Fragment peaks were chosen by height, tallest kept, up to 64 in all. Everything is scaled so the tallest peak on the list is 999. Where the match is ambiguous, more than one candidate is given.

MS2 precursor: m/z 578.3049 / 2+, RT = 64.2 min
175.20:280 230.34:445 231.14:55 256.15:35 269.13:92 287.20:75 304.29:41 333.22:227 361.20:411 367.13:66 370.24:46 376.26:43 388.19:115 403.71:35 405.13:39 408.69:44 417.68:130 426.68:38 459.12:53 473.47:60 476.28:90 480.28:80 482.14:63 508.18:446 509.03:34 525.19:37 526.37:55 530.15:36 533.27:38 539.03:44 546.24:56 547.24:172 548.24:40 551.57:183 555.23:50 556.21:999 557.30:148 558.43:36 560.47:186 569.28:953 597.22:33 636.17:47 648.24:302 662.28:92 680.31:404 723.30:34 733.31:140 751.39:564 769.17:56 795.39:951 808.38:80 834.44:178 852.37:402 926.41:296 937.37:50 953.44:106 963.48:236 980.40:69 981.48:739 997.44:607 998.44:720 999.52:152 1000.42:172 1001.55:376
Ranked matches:
1. [TMT6plex]-MFATATER | firm
Modified residues: a TMT 6/10/11-plex tag on the N-terminus
Formula: C47[13C]4H83N12[15N]O15S
Calculated mass: 1154.5957 Da
Precursor error: -0.4 ppm
Share of listed intensity explained: 54%
Bond coverage: 6 of 7
Taxon: Paratrimastix pyriformis
Observed mass: 1154.595 Da
Termini: one end was not made by the enzyme
Ions assigned:
175.20 280 y1+
230.34 445 ?
231.14 55 ?
256.15 35 ?
269.13 92 ?
287.20 75 y2-NH3+
304.29 41 y2+
333.22 227 a1+
361.20 411 b1+
367.13 66 ?
370.24 46 ?
376.26 43 ?
388.19 115 y3-NH3+
403.71 35 ?
405.13 39 y3+
408.69 44 ?
417.68 130 ?
426.68 38 ?
459.12 53 y4-NH3+
473.47 60 ?
476.28 90 y4+
480.28 80 a2+
482.14 63 ?
508.18 446 b2+
509.03 34 b2+ isotope
525.19 37 ?
526.37 55 ?
530.15 36 ?
533.27 38 ?
539.03 44 ?
546.24 56 ?
547.24 172 ?
548.24 40 ?
551.57 183 ?
555.23 50 ?
556.21 999 ?
557.30 148 ?
558.43 36 ?
560.47 186 ?
569.28 953 parent-H2O++
597.22 33 ?
636.17 47 ?
648.24 302 y6+
662.28 92 b4-H2O+
680.31 404 b4+
723.30 34 ?
733.31 140 b5-H2O+
751.39 564 b5+
769.17 56 ?
795.39 951 y7+
808.38 80 ?
834.44 178 b6-H2O+
852.37 402 b6+
926.41 296 ?
937.37 50 ?
953.44 106 a7+
963.48 236 b7-H2O+
980.40 69 ?
981.48 739 b7+
997.44 607 ?
998.44 720 ?
999.52 152 ?
1000.42 172 ?
1001.55 376 ?

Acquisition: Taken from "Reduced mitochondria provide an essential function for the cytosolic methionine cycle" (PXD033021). Organism of origin: Paratrimastix pyriformis. The sample was digested using trypsin. Spectra from Orbitrap Fusion, fragmentation method CID. MS2 resolution: low (0.5 m/z tolerance).